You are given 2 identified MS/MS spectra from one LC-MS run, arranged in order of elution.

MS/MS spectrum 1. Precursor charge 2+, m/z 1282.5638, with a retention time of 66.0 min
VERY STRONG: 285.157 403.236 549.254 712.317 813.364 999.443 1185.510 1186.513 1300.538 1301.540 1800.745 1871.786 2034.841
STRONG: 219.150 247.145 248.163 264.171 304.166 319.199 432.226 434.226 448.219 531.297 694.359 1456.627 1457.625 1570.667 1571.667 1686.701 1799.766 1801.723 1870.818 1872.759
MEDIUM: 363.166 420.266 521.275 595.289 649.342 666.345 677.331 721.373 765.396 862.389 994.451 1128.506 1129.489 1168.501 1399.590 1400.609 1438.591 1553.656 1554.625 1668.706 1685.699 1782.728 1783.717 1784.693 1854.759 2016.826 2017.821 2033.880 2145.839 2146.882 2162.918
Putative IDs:
- VFK(fo)QYANDNGVDGEWTYDDATK (confidence 0.90)
Bond coverage: 17 of 21
Ions assigned:
m/z 219.150: a(2)
m/z 247.145: b(2)
m/z 248.163: y(2)
m/z 285.157: int(K(fo)Q)
m/z 304.166: int(FK(fo))
m/z 319.199: y(3)
m/z 363.166: int(QYA)
m/z 403.236: b(3)
m/z 432.226: int(FK(fo)Q)
m/z 434.226: y(4)
m/z 448.219: int(K(fo)QY)
m/z 531.297: b(4)
m/z 549.254: y(5)
m/z 595.289: int(FK(fo)QY)
m/z 677.331: b(5)-NH3
m/z 694.359: b(5)
m/z 712.317: y(6)
m/z 765.396: b(6)
m/z 813.364: y(7)
m/z 999.443: y(8)
m/z 1185.510: y(10)
m/z 1186.513: y(10) isotope
m/z 1300.538: y(11)
m/z 1301.540: y(11) isotope
m/z 1456.627: y(13)
m/z 1457.625: y(13) isotope
m/z 1553.656: y(14)-NH3
m/z 1570.667: y(14)
m/z 1571.667: y(14) isotope
m/z 1685.699: y(15)
m/z 1782.728: y(16)-NH3
m/z 1783.717: y(16)-NH3 isotope
m/z 2016.826: y(18)-NH3
m/z 2017.821: y(18)-NH3 isotope

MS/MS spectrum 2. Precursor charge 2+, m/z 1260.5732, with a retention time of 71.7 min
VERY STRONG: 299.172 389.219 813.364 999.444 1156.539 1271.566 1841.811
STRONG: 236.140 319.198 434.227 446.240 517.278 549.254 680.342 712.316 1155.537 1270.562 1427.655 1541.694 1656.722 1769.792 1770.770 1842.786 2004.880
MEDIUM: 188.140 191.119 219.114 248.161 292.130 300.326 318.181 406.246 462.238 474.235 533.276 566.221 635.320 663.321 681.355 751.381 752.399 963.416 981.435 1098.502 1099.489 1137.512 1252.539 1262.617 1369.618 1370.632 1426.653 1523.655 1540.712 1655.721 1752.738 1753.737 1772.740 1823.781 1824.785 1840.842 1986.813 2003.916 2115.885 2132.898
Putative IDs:
- AFK(ac)QYANDNGVDGVWTYDDATK (confidence 0.90)
Bond coverage: 16 of 21
Ions assigned:
m/z 191.119: a(2)
m/z 219.114: b(2)
m/z 248.161: y(2)
m/z 292.130: int(QY)
m/z 299.172: int(K(ac)Q)
m/z 318.181: int(FK(ac))
m/z 319.198: y(3)
m/z 389.219: b(3)
m/z 434.227: y(4)
m/z 446.240: int(FK(ac)Q)
m/z 462.238: int(K(ac)QY)
m/z 517.278: b(4)
m/z 533.276: int(K(ac)QYA)
m/z 549.254: y(5)
m/z 663.321: b(5)-NH3
m/z 680.342: b(5)
m/z 712.316: y(6)
m/z 751.381: b(6)
m/z 813.364: y(7)
m/z 963.416: b(8)-NH3
m/z 981.435: y(8)-H2O
m/z 999.444: y(8)
m/z 1155.537: y(10)
m/z 1156.539: y(10) isotope
m/z 1270.562: y(11)
m/z 1271.566: y(11) isotope
m/z 1426.653: y(13)
m/z 1523.655: y(14)-NH3
m/z 1655.721: y(15)
m/z 1656.722: y(15) isotope
m/z 1752.738: y(16)-NH3
m/z 1753.737: y(16)-NH3 isotope
m/z 1823.781: y(17)-NH3
m/z 1824.785: y(17)-NH3 isotope

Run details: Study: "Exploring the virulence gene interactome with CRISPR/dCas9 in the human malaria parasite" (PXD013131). Organism: Plasmodium falciparum 3D7. Experimental condition: strain: 3D7. The proteins were cleaved with trypsin. Acquisition details: instrument Q Exactive HF-X, fragmentation HCD.